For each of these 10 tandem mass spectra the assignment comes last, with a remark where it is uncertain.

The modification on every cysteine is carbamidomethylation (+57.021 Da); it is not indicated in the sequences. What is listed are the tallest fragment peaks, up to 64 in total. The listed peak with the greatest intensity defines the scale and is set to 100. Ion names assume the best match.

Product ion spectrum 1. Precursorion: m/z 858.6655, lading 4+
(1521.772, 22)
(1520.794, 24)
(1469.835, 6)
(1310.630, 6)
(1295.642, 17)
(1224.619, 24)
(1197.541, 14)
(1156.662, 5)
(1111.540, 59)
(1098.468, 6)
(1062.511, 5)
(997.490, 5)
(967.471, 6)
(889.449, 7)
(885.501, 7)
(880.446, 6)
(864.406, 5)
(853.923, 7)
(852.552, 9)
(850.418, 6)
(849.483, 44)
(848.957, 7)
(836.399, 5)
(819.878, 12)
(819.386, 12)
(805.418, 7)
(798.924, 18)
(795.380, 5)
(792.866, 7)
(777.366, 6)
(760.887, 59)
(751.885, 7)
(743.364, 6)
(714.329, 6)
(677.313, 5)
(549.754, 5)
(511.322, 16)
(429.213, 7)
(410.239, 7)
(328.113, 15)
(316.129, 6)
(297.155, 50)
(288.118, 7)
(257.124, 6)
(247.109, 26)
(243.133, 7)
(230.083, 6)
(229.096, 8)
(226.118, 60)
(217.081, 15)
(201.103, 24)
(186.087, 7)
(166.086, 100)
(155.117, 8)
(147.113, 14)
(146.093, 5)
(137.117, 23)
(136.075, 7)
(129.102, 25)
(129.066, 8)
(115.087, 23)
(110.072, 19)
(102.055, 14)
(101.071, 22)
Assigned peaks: 101.071 imm(Q) | 102.055 imm(E) | 110.072 imm(H) | 129.102 y1-H2O | 147.113 y1 | 229.096 b2-H2O | 247.109 b2 | 257.124 int(AGQ) | 288.118 int(SEA) | 297.155 int(PQA) | 316.129 b3-H2O | 410.239 int(PQAL) | 549.754 b10^2 | 751.885 y15-H2O^2 | 760.887 y15^2 | 805.418 y7-H2O | 819.386 b15-H2O^2 | 819.878 b15-NH3^2 | 880.446 y8 | 967.471 y9 | 1062.511 y31^3 | 1098.468 b10 | 1111.540 y11 | 1197.541 b11 | 1224.619 y12 | 1295.642 y13 | 1310.630 b12 | 1520.794 y15
Best match: VM[Oxidation]SNLVEHN[Deamidated]GVLESEAGQPQALGSSGTCSSLKK, probability 75% / VM[Oxidation]SN[Deamidated]LVEHNGVLESEAGQPQALGSSGTCSSLKK, probability 15%
The site of the modification is ambiguous.

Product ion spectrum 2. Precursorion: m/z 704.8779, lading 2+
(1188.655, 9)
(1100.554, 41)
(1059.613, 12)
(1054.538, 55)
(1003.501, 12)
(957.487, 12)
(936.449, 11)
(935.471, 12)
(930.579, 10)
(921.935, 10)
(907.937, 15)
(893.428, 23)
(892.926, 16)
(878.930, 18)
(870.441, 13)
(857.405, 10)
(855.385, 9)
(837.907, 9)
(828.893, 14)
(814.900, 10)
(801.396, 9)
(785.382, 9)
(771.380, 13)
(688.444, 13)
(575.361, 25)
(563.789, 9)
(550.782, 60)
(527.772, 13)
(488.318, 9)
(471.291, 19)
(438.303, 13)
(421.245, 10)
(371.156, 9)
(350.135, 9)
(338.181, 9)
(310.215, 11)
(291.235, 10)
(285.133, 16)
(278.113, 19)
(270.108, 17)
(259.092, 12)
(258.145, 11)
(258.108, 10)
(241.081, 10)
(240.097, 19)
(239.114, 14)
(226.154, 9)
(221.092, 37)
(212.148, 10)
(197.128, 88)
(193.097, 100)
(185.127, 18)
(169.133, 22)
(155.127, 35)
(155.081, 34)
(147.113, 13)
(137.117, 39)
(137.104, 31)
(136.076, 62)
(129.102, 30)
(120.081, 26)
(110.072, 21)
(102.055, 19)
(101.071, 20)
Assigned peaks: 102.055 imm(E) | 110.072 imm(H) | 120.081 imm(F) | 136.076 imm(Y) | 137.117 y1-H2O | 155.127 y1 | 193.097 a2 | 221.092 b2 | 291.235 y2 | 350.135 b3 | 421.245 int(HFK[Label:13C(6)15N(2)]) | 438.303 y3 | 575.361 y4 | 688.444 y5 | 930.579 y7 | 1059.613 y8 | 1188.655 y9
Best match: GYEEEIIHFK[Label:13C(6)15N(2)]K[Label:13C(6)15N(2)], probability 99%

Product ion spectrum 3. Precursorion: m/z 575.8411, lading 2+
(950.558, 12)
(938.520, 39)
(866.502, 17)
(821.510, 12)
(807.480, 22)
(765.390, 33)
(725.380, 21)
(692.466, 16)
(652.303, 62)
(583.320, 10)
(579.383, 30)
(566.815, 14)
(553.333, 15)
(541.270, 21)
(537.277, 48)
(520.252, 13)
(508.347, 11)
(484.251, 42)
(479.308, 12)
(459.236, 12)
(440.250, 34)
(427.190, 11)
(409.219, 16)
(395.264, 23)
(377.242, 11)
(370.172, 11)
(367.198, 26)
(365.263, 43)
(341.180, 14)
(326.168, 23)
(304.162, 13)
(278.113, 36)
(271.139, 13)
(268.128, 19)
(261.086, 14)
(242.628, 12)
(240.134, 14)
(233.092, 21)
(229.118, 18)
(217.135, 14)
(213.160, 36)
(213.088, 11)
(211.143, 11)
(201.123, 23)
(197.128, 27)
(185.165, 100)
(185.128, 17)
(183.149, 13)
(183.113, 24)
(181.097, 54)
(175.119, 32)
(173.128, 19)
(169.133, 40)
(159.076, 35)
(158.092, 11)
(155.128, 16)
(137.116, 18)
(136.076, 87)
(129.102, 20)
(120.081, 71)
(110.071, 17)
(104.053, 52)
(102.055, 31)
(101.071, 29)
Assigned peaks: 101.071 imm(Q) | 104.053 imm(M) | 137.116 y1-H2O | 155.128 y1 | 185.165 a2 | 213.160 b2 | 365.263 y3 | 479.308 y4 | 807.480 y7 | 938.520 y8
Best match: IVMSQLNPLK[Label:13C(6)15N(2)], probability 75%

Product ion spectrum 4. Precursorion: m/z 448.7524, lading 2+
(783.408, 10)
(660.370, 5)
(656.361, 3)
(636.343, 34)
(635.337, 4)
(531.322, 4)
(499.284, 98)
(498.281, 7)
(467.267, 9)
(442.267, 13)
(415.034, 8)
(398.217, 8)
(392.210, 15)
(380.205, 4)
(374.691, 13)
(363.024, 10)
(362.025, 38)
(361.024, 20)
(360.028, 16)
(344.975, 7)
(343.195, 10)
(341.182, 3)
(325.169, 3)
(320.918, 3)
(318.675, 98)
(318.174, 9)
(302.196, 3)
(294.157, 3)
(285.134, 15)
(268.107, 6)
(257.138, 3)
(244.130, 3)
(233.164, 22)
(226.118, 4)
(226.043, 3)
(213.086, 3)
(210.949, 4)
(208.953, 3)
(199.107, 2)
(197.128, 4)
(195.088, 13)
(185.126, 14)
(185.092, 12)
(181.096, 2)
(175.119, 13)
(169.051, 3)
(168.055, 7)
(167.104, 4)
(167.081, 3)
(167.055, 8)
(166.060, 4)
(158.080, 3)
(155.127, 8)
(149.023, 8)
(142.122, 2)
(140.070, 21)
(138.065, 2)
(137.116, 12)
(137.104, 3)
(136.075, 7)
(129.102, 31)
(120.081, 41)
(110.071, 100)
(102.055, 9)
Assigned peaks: 110.071 imm(H) | 120.081 imm(F) | 185.126 y1 | 195.088 int(HG) | 233.164 a2 | 257.138 int(FH-CO) | 285.134 int(FH) | 294.157 int(HGV) | 318.675 y6^2 | 343.195 y3 | 380.205 b3-H2O | 392.210 y7^2 | 398.217 b3 | 442.267 y4 | 499.284 y5 | 636.343 y6 | 783.408 y7
Best match: IFHGVGTR[Label:13C(6)15N(4)], probability 99%

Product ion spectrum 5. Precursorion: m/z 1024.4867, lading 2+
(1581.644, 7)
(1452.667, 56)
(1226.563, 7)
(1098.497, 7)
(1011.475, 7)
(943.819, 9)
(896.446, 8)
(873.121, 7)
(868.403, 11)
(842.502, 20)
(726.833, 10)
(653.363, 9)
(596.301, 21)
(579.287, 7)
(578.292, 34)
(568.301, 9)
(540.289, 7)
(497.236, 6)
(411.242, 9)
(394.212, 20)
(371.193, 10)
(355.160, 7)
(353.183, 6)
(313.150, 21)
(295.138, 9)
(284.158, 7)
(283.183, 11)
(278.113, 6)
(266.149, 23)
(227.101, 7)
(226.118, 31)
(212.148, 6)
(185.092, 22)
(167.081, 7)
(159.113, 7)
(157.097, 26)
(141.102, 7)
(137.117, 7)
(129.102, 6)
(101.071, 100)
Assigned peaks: 101.071 imm(Q) | 137.117 y1-H2O | 157.097 a2 | 167.081 b2-H2O | 185.092 b2 | 212.148 y2 | 226.118 int(PQ) | 227.101 int(PE) | 266.149 int(PSV-H2O) | 283.183 y3 | 284.158 int(PSV) | 295.138 b3-H2O | 313.150 b3 | 355.160 int(PEQ) | 371.193 int(LEQ) | 394.212 y4-NH3 | 411.242 y4 | 497.236 b5 | 540.289 y5 | 568.301 a6 | 578.292 b6-H2O | 579.287 b6-NH3 | 596.301 b6 | 653.363 y6 | 726.833 y13^2 | 868.403 y16^2 | 896.446 y8 | 1011.475 y9 | 1098.497 y10 | 1226.563 y11 | 1452.667 y13
Best match: SPQPSVPEQSDNELEQAGK[Label:13C(6)15N(2)], probability 99%

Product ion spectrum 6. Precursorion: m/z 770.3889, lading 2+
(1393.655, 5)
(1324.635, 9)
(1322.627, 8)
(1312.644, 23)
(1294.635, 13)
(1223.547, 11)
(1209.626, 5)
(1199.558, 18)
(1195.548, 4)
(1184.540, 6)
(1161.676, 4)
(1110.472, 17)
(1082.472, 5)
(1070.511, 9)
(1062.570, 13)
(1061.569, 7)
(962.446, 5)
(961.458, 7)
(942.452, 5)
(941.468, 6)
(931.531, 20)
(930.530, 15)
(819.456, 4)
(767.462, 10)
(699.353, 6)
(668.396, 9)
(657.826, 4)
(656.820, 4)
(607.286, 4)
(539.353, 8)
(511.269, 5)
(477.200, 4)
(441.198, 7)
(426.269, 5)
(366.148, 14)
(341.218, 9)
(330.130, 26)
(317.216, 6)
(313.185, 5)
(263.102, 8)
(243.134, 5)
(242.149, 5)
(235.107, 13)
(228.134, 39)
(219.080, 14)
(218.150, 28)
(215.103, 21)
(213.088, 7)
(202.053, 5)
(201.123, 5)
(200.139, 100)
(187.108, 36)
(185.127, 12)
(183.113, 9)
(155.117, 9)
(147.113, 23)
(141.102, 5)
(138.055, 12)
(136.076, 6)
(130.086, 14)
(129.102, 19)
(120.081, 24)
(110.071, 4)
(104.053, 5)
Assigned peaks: 129.102 y1-H2O | 130.086 y1-NH3 | 147.113 y1 | 200.139 a2 | 201.123 y2-NH3 | 218.150 y2 | 228.134 b2 | 243.134 int(LE) | 317.216 y3 | 341.218 b3 | 656.820 y11^2 | 941.468 y8 | 1070.511 y9 | 1082.472 a9 | 1110.472 b9 | 1199.558 y10 | 1223.547 b10 | 1294.635 y11-H2O | 1312.644 y11 | 1322.627 b11 | 1393.655 b12
Best match: NILEESLCELVAK, carrying a sodium ion in place of a proton (+21.982 Da) at an undetermined site, probability 90%

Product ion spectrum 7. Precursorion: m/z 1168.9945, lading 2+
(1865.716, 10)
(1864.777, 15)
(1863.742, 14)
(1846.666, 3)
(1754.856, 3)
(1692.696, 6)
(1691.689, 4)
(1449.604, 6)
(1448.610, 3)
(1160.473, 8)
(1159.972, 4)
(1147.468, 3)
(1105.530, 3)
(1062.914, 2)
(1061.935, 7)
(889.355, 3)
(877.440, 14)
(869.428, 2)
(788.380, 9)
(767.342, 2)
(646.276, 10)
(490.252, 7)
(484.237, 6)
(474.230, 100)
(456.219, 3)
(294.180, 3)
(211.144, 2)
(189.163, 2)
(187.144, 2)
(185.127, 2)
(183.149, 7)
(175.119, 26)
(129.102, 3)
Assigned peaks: 175.119 y1 | 183.149 int(PL-CO) | 187.144 a2 | 211.144 int(PL) | 294.180 b3-H2O | 456.219 y4-H2O | 474.230 y4 | 646.276 y6 | 788.380 b7 | 889.355 y8 | 1061.935 y19^2 | 1159.972 precursor-H2O^2 | 1160.473 precursor-NH3^2 | 1448.610 b13 | 1691.689 b15 | 1692.696 b15 iso1 | 1863.742 b17
Best match: LTPLPEDNSMNVDQDGDPSDR + a sodium ion in place of a proton (+21.982 Da) (site open), probability 40%

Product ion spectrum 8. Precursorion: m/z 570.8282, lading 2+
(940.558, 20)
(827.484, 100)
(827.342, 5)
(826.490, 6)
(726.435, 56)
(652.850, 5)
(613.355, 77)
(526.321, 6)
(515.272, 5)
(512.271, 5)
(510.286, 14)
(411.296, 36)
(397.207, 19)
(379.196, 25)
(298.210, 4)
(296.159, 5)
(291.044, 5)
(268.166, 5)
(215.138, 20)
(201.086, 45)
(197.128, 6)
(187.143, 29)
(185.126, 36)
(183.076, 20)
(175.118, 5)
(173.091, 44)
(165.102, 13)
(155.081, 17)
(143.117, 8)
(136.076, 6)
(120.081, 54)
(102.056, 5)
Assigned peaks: 102.056 a1 | 173.091 a2 | 183.076 b2-H2O | 185.126 y1 | 187.143 int(IT-CO) | 197.128 int(IT-H2O) | 201.086 b2 | 215.138 int(IT) | 296.159 b3-H2O | 298.210 y2 | 397.207 b4-H2O | 411.296 y3 | 510.286 b5-H2O | 526.321 y4 | 613.355 y5 | 726.435 y6 | 827.484 y7 | 940.558 y8
Best match: EAITLSDLLR[Label:13C(6)15N(4)], probability 99%

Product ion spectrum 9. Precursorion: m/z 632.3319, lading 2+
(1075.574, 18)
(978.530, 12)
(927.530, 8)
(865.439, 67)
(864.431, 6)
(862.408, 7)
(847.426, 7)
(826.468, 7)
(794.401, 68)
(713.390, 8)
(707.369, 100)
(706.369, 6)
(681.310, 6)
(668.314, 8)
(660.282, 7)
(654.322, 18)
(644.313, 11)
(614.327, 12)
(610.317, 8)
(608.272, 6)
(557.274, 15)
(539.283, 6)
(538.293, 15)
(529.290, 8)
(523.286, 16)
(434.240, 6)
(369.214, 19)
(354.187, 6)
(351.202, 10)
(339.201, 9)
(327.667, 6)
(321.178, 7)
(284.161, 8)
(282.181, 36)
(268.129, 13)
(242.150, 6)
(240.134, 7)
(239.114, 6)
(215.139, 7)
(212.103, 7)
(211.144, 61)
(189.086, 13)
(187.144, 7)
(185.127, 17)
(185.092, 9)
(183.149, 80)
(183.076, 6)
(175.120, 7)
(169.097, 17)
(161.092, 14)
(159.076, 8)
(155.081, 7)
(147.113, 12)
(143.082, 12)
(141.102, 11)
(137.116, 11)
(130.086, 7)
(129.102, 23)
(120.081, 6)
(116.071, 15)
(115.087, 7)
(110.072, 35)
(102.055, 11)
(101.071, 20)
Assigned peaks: 161.092 a2 | 185.127 y1 | 189.086 b2 | 242.150 y2 | 268.129 b3-H2O | 282.181 int(PLA) | 339.201 y3 | 354.187 y7^2 | 369.214 int(PLAS) | 523.286 y5 | 529.290 y11-H2O^2 | 538.293 y11^2 | 539.283 b6-H2O | 610.317 y6 | 707.369 y7 | 794.401 y8 | 847.426 y9-H2O | 865.439 y9 | 978.530 y10 | 1075.574 y11
Best match: STPLASPSPSPGR[Label:13C(6)15N(4)], probability 99%

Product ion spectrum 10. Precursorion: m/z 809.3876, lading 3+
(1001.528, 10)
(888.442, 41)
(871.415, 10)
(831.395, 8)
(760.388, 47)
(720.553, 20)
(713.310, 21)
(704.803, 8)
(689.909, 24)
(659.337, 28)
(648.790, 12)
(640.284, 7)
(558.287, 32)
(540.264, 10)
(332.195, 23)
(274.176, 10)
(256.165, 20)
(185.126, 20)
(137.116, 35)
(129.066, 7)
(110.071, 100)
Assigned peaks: 110.071 imm(H) | 185.126 y1 | 256.165 b2-H2O | 274.176 b2 | 332.195 y2 | 558.287 y4 | 640.284 b11-NH3^2 | 648.790 b11^2 | 659.337 y5 | 704.803 b12-NH3^2 | 713.310 b12^2 | 760.388 y6 | 871.415 y7-NH3 | 888.442 y7 | 1001.528 y8
Best match: HK[Label:13C(6)15N(2)]VNEHEQDGNELQTTPEFR[Label:13C(6)15N(4)], probability 90%

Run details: The sample is from Homo sapiens. Sample conditions: strain: HEK293T; material: nuclear extract pull-down; extract: mononucleosome pull-down, in-gel digest; bait: H2AK119ub1 mononucleosome and unmodified H2A mononucleosome mixed. Peptides were produced with trypsin as the protease. Acquisition: HCD on Q Exactive.